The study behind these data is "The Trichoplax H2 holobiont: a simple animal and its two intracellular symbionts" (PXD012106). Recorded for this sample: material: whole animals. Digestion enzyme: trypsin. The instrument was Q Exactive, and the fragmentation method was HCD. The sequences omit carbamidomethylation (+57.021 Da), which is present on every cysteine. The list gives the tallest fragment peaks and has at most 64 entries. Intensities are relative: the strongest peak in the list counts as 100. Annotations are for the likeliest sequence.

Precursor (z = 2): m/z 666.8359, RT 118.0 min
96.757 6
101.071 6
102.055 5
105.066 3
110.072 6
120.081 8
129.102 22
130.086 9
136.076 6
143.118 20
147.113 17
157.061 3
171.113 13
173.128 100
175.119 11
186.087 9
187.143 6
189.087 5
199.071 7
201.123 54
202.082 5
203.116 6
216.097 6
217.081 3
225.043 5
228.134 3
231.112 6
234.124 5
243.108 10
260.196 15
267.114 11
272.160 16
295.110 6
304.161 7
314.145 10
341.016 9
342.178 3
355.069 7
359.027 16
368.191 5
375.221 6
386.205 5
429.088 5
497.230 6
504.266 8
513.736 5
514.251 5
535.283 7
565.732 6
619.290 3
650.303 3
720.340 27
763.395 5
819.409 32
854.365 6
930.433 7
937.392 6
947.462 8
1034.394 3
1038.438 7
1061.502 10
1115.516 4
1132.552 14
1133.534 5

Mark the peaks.
- immonium Q, 101.071
- immonium E, 102.055
- y1-H2O, 129.102
- y1-NH3, 130.086
- y1, 147.113
- a2, 173.128
- internal AN, 186.087
- internal TD-CO, 189.087
- internal TD-H2O, 199.071
- b2, 201.123
- internal TD, 217.081
- internal QV, 228.134
- internal NQ, 243.108
- y2, 260.196
- b3, 272.160
- internal ANQ, 314.145
- internal NQV, 342.178
- b4-H2O, 368.191
- y3, 375.221
- b4, 386.205
- b5-NH3, 497.230
- y4, 504.266
- y5, 619.290
- y6, 720.340
- y7, 819.409
- y8-NH3, 930.433
- y8, 947.462
- y9, 1061.502
- y10-NH3, 1115.516
- y10, 1132.552

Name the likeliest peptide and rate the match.
SLANQVTDEDLK
Conf.: 99%
Not ruled out: none

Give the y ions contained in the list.
y1, y2, y3, y4, y5, y6, y7, y8, y9 and y10.

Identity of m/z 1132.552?
Assignment for m/z 1132.552: y10, i.e. the last 10 residues (ANQVTDEDLK), charge 1+.